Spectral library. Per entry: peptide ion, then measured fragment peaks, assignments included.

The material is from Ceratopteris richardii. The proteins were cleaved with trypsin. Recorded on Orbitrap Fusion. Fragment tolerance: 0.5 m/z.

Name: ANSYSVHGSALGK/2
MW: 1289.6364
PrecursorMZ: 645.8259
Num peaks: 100
203.99 48
255.20 40 b3-H2O+
288.22 52
309.77 41
388.22 68 y4+
403.20 75
417.66 72
447.21 39
464.01 49
474.50 79
475.25 56 y5+
478.44 51
486.89 60
489.95 203
508.11 154
510.03 109 y10++
522.60 47
524.69 41
528.26 84
532.45 328 y6+
538.78 63
541.71 77
544.55 54
545.48 122
549.42 133
553.43 267 y11++
559.17 39
568.91 47
576.51 92
581.41 279
582.48 64
584.31 59
586.26 53
587.24 62
589.24 54
592.95 85
596.38 64
597.25 80
600.47 51
601.50 109
602.23 42
604.49 66
605.42 116 b6-NH3+
606.44 98
608.87 108
610.12 43
610.99 108
612.04 52
613.17 211
614.20 79
616.15 138
617.41 169
620.02 94
620.88 68
621.88 279
622.68 142
623.54 95
624.74 112
625.85 219
627.26 691
628.18 999
629.16 430
630.10 111
633.43 81
635.18 98
636.02 316
636.88 767 precursor-H2O++
637.70 98
639.65 57
665.65 59
669.41 264 y7+
670.14 57
682.77 50
687.70 61
694.34 40
698.99 58
747.65 83
759.34 71 b7+
766.77 119
768.31 85 y8+
780.97 55
784.26 43
786.27 39
800.30 43
803.54 44
808.71 51
816.24 47
820.63 43
826.16 53
840.82 43
855.62 258 y9+
856.52 55 y9+ isotope
889.09 46
903.33 47 b9+
956.31 48
1018.44 142 y10+
1071.35 46
1087.57 158 b11+
1088.38 56 b11+ isotope
1144.56 53 b12+
Probability: 99%